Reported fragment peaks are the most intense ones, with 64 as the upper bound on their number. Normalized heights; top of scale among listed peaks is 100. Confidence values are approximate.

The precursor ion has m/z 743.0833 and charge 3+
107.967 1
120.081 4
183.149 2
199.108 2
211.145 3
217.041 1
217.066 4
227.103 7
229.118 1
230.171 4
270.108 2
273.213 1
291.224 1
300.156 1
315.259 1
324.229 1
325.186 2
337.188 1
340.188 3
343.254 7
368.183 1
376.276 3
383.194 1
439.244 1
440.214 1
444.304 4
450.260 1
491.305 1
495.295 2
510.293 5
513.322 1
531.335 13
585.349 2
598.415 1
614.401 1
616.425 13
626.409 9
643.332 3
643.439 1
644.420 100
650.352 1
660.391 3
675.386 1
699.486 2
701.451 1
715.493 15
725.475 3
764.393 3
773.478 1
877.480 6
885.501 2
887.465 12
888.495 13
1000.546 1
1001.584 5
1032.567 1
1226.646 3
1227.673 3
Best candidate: [TMT6plex]-YGPLLDLPELPFPELER
Match probability: 99%
Elemental formula: C103[13C]4H164N21[15N]O29
Calculated monoisotopic mass: 2226.2139 Da
Matched intensity: 18%
Backbone bonds with an ion: 8 of 16
Neutral mass: 2226.228 Da
Peak annotations: 888.495 (b6), 887.465 (y7), 1001.584 (b7), 230.171 (cleaved tag), 120.081 (imm(F)), 660.391 (b4), 1226.646 (y10), 1227.673 (b9), 643.332 (y5), 1000.546 (y8), 450.260 (b2), 773.478 (b5)

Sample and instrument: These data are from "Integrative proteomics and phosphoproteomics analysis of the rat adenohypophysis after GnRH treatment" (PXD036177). Biological source: Rattus norvegicus. Experimental condition: material: adenohypophysis; multiplexed conditions: negative control and GnRH (gonadorelin) treated. enzyme=trypsin. For these measurements the instrument was Q Exactive HF and fragmentation was done by HCD.